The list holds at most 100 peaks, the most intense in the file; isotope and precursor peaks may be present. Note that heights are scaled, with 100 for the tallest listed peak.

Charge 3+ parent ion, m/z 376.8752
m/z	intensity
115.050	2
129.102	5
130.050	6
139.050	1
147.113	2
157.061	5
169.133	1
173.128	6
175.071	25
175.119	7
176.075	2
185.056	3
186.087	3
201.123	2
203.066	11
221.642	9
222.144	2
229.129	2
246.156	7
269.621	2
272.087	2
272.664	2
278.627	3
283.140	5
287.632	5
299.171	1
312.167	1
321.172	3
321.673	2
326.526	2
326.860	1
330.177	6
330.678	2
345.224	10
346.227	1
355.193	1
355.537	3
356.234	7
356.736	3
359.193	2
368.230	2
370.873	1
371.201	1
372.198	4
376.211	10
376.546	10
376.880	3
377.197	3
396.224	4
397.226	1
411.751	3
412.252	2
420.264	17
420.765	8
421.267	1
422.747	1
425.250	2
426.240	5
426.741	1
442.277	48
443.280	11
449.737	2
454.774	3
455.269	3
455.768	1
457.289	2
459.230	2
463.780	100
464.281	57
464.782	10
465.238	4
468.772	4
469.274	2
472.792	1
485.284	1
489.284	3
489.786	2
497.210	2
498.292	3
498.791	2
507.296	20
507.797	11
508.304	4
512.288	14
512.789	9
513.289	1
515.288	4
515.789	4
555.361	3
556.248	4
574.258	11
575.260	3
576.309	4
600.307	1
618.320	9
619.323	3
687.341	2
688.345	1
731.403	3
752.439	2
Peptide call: DSSQRLPVAR - 99%
Chemical formula: C46H81N17O16
Monoisotopic mass: 1127.6047 Da
Precursor error: -0.8 ppm
Intensity explained: 70%
Measured neutral mass: 1127.604 Da
Order not shown by the fragments: none
Peaks accounted for:
m/z 175.071: a2
m/z 175.119: y1
m/z 176.075: a2 iso1
m/z 185.056: b2-H2O
m/z 203.066: b2
m/z 221.642: y4++
m/z 222.144: y4++ iso1
m/z 229.129: y2-NH3
m/z 246.156: y2
m/z 272.087: b3-H2O
m/z 278.627: b5-H2O++
m/z 287.632: b5++
m/z 345.224: y3
m/z 346.227: y3 iso1
m/z 356.234: y6++
m/z 356.736: y6++ iso1
m/z 370.873: precursor-H2O+++
m/z 371.201: precursor-NH3+++
m/z 372.198: int SQR
m/z 411.751: y7-NH3++
m/z 412.252: y7-NH3++ iso1
m/z 420.264: y7++
m/z 420.765: y7++ iso1
m/z 421.267: y7++ iso2
m/z 425.250: y4-NH3
m/z 442.277: y4
m/z 443.280: y4 iso1
m/z 454.774: y8-H2O++
m/z 455.269: y8-NH3++
m/z 455.768: y8-NH3++ iso1
m/z 459.230: int SSQR
m/z 463.780: y8++
m/z 464.281: y8++ iso1
m/z 464.782: y8++ iso2
m/z 485.284: int SQRL
m/z 498.292: y9-H2O++
m/z 498.791: y9-H2O++ iso1
m/z 507.296: y9++
m/z 507.797: y9++ iso1
m/z 555.361: y5
m/z 556.248: b5-H2O
m/z 574.258: b5
m/z 575.260: b5 iso1
m/z 687.341: b6
m/z 688.345: b6 iso1

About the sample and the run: Sample conditions: run type: standard. Fragmentation was done with HCD. No biological sample was used; the peptides were synthesised.